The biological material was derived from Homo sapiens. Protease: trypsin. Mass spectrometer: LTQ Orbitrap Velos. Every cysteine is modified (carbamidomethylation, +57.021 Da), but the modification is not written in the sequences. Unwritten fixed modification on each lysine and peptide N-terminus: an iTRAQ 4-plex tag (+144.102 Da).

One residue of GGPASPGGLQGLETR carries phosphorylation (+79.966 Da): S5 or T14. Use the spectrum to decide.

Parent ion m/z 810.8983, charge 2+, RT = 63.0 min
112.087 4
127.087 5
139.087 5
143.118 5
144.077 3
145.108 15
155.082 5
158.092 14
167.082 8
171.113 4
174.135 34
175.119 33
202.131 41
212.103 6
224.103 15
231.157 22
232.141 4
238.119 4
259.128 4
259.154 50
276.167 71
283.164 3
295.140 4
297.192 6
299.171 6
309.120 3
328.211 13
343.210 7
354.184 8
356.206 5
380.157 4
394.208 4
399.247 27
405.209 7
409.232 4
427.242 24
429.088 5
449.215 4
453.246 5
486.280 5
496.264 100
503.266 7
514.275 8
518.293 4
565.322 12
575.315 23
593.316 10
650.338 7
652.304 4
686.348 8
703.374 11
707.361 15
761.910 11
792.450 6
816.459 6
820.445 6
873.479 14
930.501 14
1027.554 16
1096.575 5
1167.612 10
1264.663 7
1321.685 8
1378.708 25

So it is S5: GGPAS(+79.97)PGGLQGLETR. Putting the modification on S5 matches y2 at 276.167, y5 at 575.315 and y10 at 1027.554; putting it on T14 does not.

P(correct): 99%
Marked peaks:
496.264	b5-H3PO4
276.167	y2
259.154	b2
202.131	b1
174.135	a1
175.119	y1
399.247	a4
427.242	b4
575.315	y5
231.157	a2
1027.554	y10
145.108	intact tag
707.361	b8-H3PO4
873.479	y8
930.501	y9
158.092	y1-NH3
328.211	a3
703.374	y6
761.910	precursor-H3PO4 2+
1167.612	y12-H3PO4
593.316	b6-H3PO4
514.275	y10 2+
1321.685	y14-H3PO4
686.348	y6-NH3
405.209	y3
1264.663	y13-H3PO4
650.338	b7-H3PO4
820.445	b9-H3PO4
212.103	int PGG
816.459	y7
299.171	int GLQ
356.206	b3
127.087	int GP-CO
155.082	int GP
143.118	int GL-CO
1096.575	y11-H3PO4
453.246	int PGGLQ
518.293	y4
112.087	Imm-R-NH3
409.232	b4-H2O
171.113	int GL